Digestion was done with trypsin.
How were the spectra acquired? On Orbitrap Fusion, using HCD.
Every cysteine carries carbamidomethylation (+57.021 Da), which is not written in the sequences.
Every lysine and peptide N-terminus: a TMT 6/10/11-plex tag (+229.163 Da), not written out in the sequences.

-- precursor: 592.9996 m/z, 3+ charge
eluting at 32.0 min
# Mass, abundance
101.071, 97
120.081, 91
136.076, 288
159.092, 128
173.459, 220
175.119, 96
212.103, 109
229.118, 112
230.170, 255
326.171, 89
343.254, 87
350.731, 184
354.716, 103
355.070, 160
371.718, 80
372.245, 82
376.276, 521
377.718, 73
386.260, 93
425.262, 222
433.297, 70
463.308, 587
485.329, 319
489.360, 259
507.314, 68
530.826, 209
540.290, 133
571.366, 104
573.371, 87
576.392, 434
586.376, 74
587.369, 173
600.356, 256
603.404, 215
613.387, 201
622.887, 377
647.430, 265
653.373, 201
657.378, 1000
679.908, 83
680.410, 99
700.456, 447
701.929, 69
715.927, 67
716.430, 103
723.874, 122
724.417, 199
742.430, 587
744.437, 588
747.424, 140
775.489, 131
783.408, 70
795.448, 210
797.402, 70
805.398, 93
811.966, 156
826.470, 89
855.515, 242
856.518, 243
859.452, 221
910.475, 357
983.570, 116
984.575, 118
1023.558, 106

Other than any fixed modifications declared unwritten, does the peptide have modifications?
Modifications to report: none.

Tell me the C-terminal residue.
Arginine (R)

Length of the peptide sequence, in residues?
Residues: 15.

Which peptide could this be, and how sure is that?
AALDGPLDAALDHLR - 0.99

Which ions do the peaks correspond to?
y1+	175.119
intact tag	230.170
int. PLD	326.171
b2+	372.245
y3+	425.262
b3+	485.329
y4+	540.290
b4+	600.356
y5+	653.373
b5+	657.378
y6+	724.417
y7+	795.448
y8+	910.475
y9+	1023.558

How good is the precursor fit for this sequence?
A theoretical m/z of 592.9984 puts the error at +2.1 ppm.